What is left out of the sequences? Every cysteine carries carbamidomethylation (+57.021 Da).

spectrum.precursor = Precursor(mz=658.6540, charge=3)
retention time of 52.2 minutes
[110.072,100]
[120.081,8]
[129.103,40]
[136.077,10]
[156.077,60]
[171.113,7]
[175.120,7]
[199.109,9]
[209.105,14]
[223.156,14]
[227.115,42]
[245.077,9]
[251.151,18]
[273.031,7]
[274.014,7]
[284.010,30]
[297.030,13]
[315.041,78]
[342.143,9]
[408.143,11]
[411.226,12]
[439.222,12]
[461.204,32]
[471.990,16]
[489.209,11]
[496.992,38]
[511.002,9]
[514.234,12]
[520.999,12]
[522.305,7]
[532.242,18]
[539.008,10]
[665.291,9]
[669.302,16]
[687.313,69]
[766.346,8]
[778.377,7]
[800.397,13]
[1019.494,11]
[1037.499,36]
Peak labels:
110.07  Imm-H
687.31  y6
156.08  y1
227.12  y2
1037.50  b9
461.20  internal-PTFD
532.24  internal-PTFDA
251.15  internal-LH
669.30  y6-H2O
209.11  y2-H2O
223.16  internal-LH-CO
800.40  y7
489.21  y4
408.14  internal-DEY
1019.49  b9-H2O
136.08  Imm-Y
342.14  y3
245.08  internal-DE
199.11  internal-PT
766.35  b6
120.08  Imm-F
171.11  internal-VA
First choice: KMDEYVASLHLPTFDAH
Match probability: 99%
Elemental formula: C89H132N22O27S
Calculated mass: 1972.9353 Da
Precursor error: +2.5 ppm
Explained intensity: 62%
Backbone bonds with an ion: 8 of 16
From protein: Adenosylhomocysteinase 3 (AHCYL2, Q96HN2)
Protein positions: 568-584
Organism: Homo sapiens
Neutral mass: 1972.940 Da
Residues whose order the peaks leave open: K1-V6, A7-L9, P12-T13

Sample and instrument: Sample: Homo sapiens. Which fragmentation method? HCD.